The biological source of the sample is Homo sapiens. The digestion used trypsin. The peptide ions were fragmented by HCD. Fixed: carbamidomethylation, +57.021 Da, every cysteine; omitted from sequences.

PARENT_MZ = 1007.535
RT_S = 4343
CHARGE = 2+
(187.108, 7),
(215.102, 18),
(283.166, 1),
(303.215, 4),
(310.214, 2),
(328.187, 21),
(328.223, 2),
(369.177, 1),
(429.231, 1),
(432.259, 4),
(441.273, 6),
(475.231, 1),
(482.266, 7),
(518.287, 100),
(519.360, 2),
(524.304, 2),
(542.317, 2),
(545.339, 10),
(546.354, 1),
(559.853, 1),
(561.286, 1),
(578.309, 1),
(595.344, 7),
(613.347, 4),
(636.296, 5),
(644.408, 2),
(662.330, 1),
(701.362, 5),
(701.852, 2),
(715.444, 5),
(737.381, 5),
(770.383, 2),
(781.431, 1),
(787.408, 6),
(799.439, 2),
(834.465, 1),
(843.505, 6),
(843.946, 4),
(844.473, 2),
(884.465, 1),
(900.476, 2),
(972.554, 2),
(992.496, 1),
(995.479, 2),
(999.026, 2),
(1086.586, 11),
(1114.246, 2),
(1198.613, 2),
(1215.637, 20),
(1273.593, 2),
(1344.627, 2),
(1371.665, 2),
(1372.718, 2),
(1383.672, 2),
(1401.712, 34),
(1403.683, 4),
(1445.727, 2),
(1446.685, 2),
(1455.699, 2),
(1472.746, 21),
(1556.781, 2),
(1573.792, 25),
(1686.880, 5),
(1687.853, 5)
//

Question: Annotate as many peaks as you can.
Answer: 303.22 y2 +RK | 432.26 y3 +E | 545.34 y4 +I | 644.41 y5 +V | 715.44 y6 +A | 843.51 y7 +Q | 972.55 y8 +E | 1086.59 y9 +N | 1215.64 y10 +E | 1401.71 y11 +W | 701.36 y11^2 | 1472.75 y12 +A | 1573.79 y13 +T | 787.41 y13^2 | 1686.88 y14 +L | 843.95 y14^2 | 900.48 y15^2 +L | 215.10 b2 +DV | 328.19 b3 +L | 441.27 b4 +L | 542.32 b5 +T | 613.35 b6 +A | 799.44 b7 +W | 1198.61 y10-NH3 | 1455.70 y12-NH3 | 1556.78 y13-NH3 | 524.30 b5-H2O | 595.34 b6-H2O | 781.43 b7-H2O | 187.11 a2 | 999.03 parent-NH3^2 | 310.21 internal LLT-H2O | 328.22 internal LLT

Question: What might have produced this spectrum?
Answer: DVLLTAWENEQAVIERK (confidence 99%)